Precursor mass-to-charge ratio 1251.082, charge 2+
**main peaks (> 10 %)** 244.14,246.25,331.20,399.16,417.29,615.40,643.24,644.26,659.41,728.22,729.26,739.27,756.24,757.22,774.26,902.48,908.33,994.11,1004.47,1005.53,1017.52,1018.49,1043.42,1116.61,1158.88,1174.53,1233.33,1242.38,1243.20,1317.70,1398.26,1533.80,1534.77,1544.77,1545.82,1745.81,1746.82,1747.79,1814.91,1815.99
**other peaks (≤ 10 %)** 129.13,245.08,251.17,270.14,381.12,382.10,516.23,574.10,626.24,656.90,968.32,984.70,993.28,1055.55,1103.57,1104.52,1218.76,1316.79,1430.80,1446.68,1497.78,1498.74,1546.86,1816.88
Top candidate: FNDEHIPDSPFVVPVGSTSDDAR
Probability correct: 0.90
Next best: none found
Elemental formula: C109H161N29O39; Explained intensity: 50%; Bond coverage: 7 of 22; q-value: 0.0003; Observed mass: 2500.149 Da; Order not fixed by the main ion series: F1-H5, P7-D8, P10-V12, P14-D21, A22-R23
Annotation: [(756.24, "b6"), (643.24, "b5"), (1004.47, "y10"), (1746.82, "y17 M+1"), (644.26, "b5 M+1"), (1745.81, "y17"), (757.22, "b6 M+1"), (1005.53, "y10 M+1"), (1242.38, "precursor-H2O^2"), (244.14, "b2-H2O"), (246.25, "y2"), (1533.80, "y15"), (1534.77, "y15 M+1"), (739.27, "b6-NH3"), (1103.57, "y11"), (1446.68, "y14"), (968.32, "b8"), (1104.52, "y11 M+1"), (1055.55, "b9"), (626.24, "b5-NH3"), (1497.78, "b13")]

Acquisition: The biological material was derived from Xenopus laevis. Experimental condition: material: egg extract; extract: biotinylated H3.3 N-terminal tail peptide pull-down, streptavidin beads. Proteolysis: trypsin. Acquisition: HCD on Orbitrap Fusion. Fragments were measured at unit resolution, so match them within 0.5 m/z.